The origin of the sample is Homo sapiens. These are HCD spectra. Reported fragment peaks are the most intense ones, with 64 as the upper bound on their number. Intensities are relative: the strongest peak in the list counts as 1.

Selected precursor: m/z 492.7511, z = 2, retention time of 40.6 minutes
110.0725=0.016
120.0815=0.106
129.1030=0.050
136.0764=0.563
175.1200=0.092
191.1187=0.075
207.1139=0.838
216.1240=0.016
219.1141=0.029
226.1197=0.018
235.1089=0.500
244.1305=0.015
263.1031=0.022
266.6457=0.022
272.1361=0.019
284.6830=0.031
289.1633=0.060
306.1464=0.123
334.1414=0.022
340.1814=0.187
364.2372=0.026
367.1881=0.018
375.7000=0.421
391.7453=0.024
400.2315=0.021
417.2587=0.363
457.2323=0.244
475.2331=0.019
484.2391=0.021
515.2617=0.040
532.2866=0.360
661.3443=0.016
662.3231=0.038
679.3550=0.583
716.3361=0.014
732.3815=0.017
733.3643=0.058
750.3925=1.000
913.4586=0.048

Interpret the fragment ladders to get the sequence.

Precursor m/z 492.7511 at 2+ works out to 983.488 Da neutral mass.

y ladder (C-terminus first), start = water + proton (19.018):
y1 175.1200: +156.1022 = R
y2 289.1633: +114.0433 = N
y3 417.2587: +128.0954 = K
y4 532.2866: +115.0279 = D
y5 679.3550: +147.0684 = F
y6 750.3925: +71.0375 = A
y7 913.4586: +163.0661 = Y
Delta (MH+ - last y): 71.04 = A

The b series goes from the N-terminus, and its starting value is a proton (1.007):
b2 235.1089: +234.1016 = possibly A + Y, or F + S, or H + P (order not shown)
b3 306.1464: +71.0375 = A

Match: AYAFDKNR, calculated mass 983.482 Da.

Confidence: 99%
Ions assigned:
120.0815: Imm-F
136.0764: Imm-Y
175.1200: y1
191.1187: internal AF-CO
207.1139: a2
219.1141: internal AF
235.1089: b2
244.1305: internal DK
263.1031: internal FD
266.6457: y4 2+
272.1361: y2-NH3
289.1633: y2
306.1464: b3
334.1414: internal AFD
340.1814: y5 2+
367.1881: y6-NH3 2+
375.7000: y6 2+
400.2315: y3-NH3
417.2587: y3
457.2323: y7 2+
484.2391: p-NH3 2+
515.2617: y4-NH3
532.2866: y4
661.3443: y5-H2O
662.3231: y5-NH3
679.3550: y5
732.3815: y6-H2O
733.3643: y6-NH3
750.3925: y6
913.4586: y7